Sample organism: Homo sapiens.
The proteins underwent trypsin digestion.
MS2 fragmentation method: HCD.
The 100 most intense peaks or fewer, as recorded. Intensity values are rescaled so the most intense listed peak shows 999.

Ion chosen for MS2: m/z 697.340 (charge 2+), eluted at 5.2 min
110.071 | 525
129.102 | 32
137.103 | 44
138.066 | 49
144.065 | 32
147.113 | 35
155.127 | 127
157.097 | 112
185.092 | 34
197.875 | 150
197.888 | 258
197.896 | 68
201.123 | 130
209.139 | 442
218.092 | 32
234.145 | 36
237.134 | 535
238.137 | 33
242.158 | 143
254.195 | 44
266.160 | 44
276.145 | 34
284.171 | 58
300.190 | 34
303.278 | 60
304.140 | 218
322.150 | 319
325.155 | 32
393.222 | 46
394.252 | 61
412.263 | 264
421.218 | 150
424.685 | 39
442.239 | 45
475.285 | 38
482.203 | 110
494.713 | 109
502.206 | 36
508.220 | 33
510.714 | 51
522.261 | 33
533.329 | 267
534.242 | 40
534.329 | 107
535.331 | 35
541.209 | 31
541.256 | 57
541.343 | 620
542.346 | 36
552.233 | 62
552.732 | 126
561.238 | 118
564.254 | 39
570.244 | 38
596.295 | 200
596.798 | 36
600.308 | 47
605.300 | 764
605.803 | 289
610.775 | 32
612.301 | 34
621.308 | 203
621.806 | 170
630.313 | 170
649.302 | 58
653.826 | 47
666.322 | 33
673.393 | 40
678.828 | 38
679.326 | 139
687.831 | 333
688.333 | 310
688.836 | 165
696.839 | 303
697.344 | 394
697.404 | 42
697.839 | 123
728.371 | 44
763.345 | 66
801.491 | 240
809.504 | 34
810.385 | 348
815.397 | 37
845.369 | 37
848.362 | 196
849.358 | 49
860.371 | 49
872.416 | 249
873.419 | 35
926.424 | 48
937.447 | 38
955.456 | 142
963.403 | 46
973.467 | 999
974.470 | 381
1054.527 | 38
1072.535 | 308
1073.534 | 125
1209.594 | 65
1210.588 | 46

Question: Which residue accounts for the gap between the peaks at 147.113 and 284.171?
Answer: The difference is 137.058, which corresponds to histidine (H), residue mass 137.059.

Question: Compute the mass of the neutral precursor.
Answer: Evaluating 2 × (m/z − 1.00728) gives 1392.665 Da.

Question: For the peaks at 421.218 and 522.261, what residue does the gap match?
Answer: The two peaks differ by 101.043; this matches threonine (T), residue mass 101.048.

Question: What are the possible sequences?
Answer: SPHVTGSGASAGTHK [90%]

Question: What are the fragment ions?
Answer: 973.467 -> y11, 605.300 -> y13(2+), 110.071 -> imm(H), 697.344 -> p(2+), 974.470 -> y11 13C, 322.150 -> b3, 1072.535 -> y12, 605.803 -> y13(2+) 13C, 872.416 -> y10, 304.140 -> b3-18, 596.295 -> y13-18(2+), 421.218 -> b4, 955.456 -> y11-18, 1073.534 -> y12 13C, 697.839 -> p(2+) 13C, 157.097 -> a2, 1209.594 -> y13, 284.171 -> y2, 653.826 -> y14(2+), 600.308 -> y6, 393.222 -> a4, 1210.588 -> y13 13C, 442.239 -> y4, 266.160 -> y2-18, 728.371 -> y8, 1054.527 -> y12-18, 815.397 -> y9, 596.798 -> y13-18(2+) 13C, 873.419 -> y10 13C, 147.113 -> y1, 185.092 -> b2, 522.261 -> b5, 666.322 -> b7, 129.102 -> y1-18

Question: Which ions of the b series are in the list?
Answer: b2, b3, b4, b5 and b7.